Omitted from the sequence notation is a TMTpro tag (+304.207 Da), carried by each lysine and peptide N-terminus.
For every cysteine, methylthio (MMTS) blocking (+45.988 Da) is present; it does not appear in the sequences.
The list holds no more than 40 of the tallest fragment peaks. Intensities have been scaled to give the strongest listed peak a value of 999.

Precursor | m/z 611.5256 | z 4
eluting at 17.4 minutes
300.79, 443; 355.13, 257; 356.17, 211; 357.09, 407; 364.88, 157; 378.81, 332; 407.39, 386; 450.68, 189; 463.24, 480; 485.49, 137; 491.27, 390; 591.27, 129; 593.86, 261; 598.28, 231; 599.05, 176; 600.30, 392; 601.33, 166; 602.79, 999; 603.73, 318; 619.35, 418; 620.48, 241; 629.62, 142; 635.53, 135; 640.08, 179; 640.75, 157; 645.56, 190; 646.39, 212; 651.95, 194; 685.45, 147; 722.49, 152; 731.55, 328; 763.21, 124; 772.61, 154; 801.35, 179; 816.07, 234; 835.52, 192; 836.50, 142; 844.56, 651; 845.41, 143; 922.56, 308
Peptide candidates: unknown
Measured neutral mass: 2442.073 Da

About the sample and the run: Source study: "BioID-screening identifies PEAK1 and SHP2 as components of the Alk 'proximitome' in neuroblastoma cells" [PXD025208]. The biological material was derived from Homo sapiens. Conditions of this sample: strain: neuroblastoma cell line expressing inducible ALK-BirA*; material: cells; extract: streptavidin pull-down of biotinylated proteins. Peptides were produced with trypsin as the protease. The peptide ions were fragmented by CID; the mass spectrometer was Orbitrap Fusion Lumos. MS2 resolution: low (0.5 m/z tolerance).